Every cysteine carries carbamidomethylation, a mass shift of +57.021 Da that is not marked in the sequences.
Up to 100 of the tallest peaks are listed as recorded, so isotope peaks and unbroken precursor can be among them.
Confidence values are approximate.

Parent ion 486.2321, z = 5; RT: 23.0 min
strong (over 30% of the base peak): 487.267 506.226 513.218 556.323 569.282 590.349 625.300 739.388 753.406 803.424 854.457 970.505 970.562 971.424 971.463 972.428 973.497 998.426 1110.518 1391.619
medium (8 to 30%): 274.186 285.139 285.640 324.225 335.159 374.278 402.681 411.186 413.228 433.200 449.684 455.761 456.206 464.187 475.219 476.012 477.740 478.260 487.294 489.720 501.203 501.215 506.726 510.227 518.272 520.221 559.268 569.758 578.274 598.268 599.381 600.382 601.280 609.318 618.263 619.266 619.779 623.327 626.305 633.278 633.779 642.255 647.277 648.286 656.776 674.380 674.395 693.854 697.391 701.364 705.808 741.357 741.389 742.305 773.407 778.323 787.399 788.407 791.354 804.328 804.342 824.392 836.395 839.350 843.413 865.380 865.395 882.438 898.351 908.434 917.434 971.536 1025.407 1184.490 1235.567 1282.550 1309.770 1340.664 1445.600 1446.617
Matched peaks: y3+ (374.28), y5+ (590.35), y6+ (753.41), y7+ (854.46), b9+ (865.40), b9++ (433.20), b10+ (1025.41), b10++ (513.22), b11++ (569.76), b12++ (598.27), b13+ (1282.55), b15++ (705.81), b8-NH3+ (791.35), b13-NH3++ (633.28), b16-H2O++ (778.32), b13-NH3++ M+1 (633.78)
Candidates: {"VGGDRDAHGCIGSAGYTYSQ(deam)VKK": "leaning, 70%"}
Observed mass: 2426.124 Da

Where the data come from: Sampled organism(s): Chryseobacterium nematophagum. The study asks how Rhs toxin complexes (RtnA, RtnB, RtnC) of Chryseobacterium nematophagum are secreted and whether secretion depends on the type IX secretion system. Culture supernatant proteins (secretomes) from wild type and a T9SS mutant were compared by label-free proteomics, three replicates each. Conditions of this sample: material: culture supernatant (secreted proteins); time: overnight culture; extract: TCA precipitation. The digest was prepared with trypsin. Which instrument? timsTOF HT.